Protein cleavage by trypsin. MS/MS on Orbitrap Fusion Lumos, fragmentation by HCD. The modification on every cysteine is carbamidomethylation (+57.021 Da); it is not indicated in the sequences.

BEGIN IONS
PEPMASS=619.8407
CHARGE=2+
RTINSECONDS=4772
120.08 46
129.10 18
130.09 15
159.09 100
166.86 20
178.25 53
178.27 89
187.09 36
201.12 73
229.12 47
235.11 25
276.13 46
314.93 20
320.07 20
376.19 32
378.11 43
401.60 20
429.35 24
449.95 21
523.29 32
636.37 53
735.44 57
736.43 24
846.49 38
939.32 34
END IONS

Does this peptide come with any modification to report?
Negative.

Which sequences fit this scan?
DLFQVIYNVK
Confidence: high
Runners-up: none in contention

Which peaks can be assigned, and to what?
120.08  imm(F)
129.10  y1-H2O
130.09  y1-NH3
201.12  a2
229.12  b2
376.19  b3
523.29  y4
636.37  y5
735.44  y6

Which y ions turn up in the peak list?
y4, y5 and y6.

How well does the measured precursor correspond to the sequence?
Using the theoretical m/z of 619.8426, one obtains an error of -3.1 ppm.